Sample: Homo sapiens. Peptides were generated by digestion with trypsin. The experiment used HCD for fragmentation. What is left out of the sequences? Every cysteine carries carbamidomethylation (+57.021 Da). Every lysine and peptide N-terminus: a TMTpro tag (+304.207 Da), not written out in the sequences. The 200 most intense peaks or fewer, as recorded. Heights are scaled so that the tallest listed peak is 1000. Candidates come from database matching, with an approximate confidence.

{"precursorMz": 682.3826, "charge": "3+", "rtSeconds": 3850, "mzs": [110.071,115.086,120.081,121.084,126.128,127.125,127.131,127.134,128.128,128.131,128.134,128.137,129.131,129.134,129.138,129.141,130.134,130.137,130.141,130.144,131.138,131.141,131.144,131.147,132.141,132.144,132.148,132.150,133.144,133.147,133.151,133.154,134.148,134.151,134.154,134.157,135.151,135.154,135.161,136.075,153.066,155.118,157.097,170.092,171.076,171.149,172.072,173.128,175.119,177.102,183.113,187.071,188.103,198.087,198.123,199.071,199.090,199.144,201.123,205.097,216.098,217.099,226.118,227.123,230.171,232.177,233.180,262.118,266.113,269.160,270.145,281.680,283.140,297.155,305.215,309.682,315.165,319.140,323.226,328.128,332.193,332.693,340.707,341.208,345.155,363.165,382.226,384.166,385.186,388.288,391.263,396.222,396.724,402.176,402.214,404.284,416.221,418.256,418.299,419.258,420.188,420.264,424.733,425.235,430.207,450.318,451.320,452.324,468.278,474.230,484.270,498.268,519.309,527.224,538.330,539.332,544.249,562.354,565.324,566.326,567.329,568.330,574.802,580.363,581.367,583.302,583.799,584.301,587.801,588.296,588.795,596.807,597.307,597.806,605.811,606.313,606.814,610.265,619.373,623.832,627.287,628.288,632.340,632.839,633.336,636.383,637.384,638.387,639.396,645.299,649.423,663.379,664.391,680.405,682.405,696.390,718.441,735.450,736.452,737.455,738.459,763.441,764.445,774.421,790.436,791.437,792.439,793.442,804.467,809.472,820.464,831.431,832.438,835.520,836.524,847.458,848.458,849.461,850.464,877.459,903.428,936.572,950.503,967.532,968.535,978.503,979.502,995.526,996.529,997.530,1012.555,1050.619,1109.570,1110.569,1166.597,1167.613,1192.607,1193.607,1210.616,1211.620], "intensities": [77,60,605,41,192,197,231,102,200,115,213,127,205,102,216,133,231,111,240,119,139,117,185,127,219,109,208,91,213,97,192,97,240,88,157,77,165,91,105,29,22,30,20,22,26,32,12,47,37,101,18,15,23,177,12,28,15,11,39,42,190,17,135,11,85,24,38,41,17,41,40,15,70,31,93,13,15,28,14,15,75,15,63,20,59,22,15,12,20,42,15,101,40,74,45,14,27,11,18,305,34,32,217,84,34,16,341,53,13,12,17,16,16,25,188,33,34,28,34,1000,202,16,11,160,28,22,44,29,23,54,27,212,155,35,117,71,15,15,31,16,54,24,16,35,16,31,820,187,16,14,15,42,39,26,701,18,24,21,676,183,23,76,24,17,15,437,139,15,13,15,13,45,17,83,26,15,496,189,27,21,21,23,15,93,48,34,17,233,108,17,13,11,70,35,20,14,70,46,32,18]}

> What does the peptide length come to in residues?
Its length is 13 residues.

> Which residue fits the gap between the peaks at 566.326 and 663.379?
Gap of 97.053 observed, consistent with residue mass 97.053 for proline (P).

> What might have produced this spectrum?
NFPQGFNTVVGEK (prob. 0.99)

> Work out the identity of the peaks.
y1+: 451.320
y2+: 580.363
y3+: 637.384
y4+: 736.452
y5+: 835.520
y6+: 936.572
y7+: 1050.619
b1+: 419.258
b2+: 566.326
b3+: 663.379
b4+: 791.437
b5+: 848.458
b6+: 995.526
b7+: 1109.570
b8+: 1210.616
y2-H2O+: 562.354
y2-H2O++: 281.680
y3-H2O+: 619.373
y4-H2O+: 718.441
b5-NH3+: 831.431
b6-NH3+: 978.503
b8-H2O+: 1192.607
a1+: 391.263
a2+: 538.330
a4+: 763.441
a5+: 820.464
a6+: 967.532
int(VG): 157.097
int(VV-CO): 171.149
int(TV-CO): 173.128
int(GF-CO): 177.102
int(TV-H2O): 183.113
int(GE): 187.071
int(NT-CO): 188.103
int(NT-H2O): 198.087
int(PQ-CO): 198.123
int(VV): 199.144
int(TV): 201.123
int(GF): 205.097
int(NT): 216.098
int(PQ): 226.118
int(FN): 262.118
int(PQG): 283.140
int(NTV-H2O): 297.155
int(NTV): 315.165
int(GFN): 319.140
int(FNT-H2O): 345.155
int(FNT): 363.165
int(GFNT): 420.188
int(FPQG): 430.207
int(PQGFN): 544.249
int(PQGFNT): 645.299
immonium F: 120.081
cleaved tag: 305.215
reporter ion: 126.128
reporter ion: 127.125
reporter ion: 127.131
reporter ion: 127.134
reporter ion: 128.128
reporter ion: 128.131
reporter ion: 128.134
reporter ion: 128.137
reporter ion: 129.131
reporter ion: 129.134
reporter ion: 129.138
reporter ion: 129.141
reporter ion: 130.134
reporter ion: 130.137
reporter ion: 130.141
reporter ion: 130.144
reporter ion: 131.138
reporter ion: 131.141
reporter ion: 131.144
reporter ion: 131.147
reporter ion: 132.141
reporter ion: 132.144
reporter ion: 132.148
reporter ion: 132.150
reporter ion: 133.144
reporter ion: 133.147
reporter ion: 133.151
reporter ion: 133.154
reporter ion: 134.148
reporter ion: 134.151
reporter ion: 134.154
reporter ion: 134.157
reporter ion: 135.151
reporter ion: 135.154
reporter ion: 135.161
immonium F iso1: 121.084
int(NT-H2O) iso1: 199.090
int(NT) iso1: 217.099
int(PQ) iso1: 227.123
b1+ iso1: 420.264
y1+ iso1: 452.324
a2+ iso1: 539.332
b2+ iso1: 567.329
b2+ iso2: 568.330
y2+ iso1: 581.367
y3+ iso1: 638.387
y3+ iso2: 639.396
y4+ iso1: 737.455
y4+ iso2: 738.459
a4+ iso1: 764.445
b4+ iso1: 792.439
b4+ iso2: 793.442
b5-NH3+ iso1: 832.438
y5+ iso1: 836.524
b5+ iso1: 849.461
b5+ iso2: 850.464
a6+ iso1: 968.535
b6-NH3+ iso1: 979.502
b6+ iso1: 996.529
b6+ iso2: 997.530
b7+ iso1: 1110.569
b8-H2O+ iso1: 1193.607
b8+ iso1: 1211.620

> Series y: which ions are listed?
y1, y2, y3, y4, y5, y6 and y7.